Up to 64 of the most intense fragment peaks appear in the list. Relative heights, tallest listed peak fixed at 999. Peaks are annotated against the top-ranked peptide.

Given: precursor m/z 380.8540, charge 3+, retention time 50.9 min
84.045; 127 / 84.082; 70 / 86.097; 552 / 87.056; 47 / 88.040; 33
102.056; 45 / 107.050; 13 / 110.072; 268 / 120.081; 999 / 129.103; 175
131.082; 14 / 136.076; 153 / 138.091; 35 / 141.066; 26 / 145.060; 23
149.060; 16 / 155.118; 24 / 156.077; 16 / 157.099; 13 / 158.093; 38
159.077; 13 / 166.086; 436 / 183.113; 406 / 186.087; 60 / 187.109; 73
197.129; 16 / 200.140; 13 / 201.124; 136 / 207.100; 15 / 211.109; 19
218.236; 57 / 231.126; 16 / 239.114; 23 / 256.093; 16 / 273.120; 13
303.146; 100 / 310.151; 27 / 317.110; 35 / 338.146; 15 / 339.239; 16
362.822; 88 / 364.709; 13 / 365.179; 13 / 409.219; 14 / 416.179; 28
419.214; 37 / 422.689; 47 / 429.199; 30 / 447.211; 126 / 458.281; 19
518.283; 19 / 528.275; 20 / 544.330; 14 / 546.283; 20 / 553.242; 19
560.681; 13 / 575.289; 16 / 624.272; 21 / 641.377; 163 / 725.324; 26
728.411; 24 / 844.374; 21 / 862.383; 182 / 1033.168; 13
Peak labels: imm F 120.081 | imm L/I 86.097 | y1 166.086 | imm H 110.072 | b9 862.383 | internal VG-CO 129.103 | b4 447.211 | b9-H2O 2+ 422.689 | a4 419.214 | internal GSGD 317.110 | imm D 88.040 | b4-H2O 429.199 | b3 310.151 | b2 239.114 | internal GS 145.060 | b9-H2O 844.374 | b5 546.283 | a5 518.283 | internal TAHV 409.219 | internal VG 157.099 | b8-H2O 2+ 365.179
Interpretation: HTAHVGSGDLF (confident)
Mods: none
Elemental formula: C50H73N15O16
Calculated mass: 1139.5360 Da
Precursor mass error: +3.7 ppm
Backbone bonds with an ion: 6 of 10
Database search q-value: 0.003
Protein's organism: Homo sapiens
Precursor neutral mass: 1139.540 Da
Residues whose order the peaks leave open: H1-T2, G6-D9

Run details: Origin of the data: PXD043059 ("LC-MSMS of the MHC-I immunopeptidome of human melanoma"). The sample originates from Homo sapiens. There was no protease digestion in this experiment. The experiment used orbitrap as its mass spectrometer.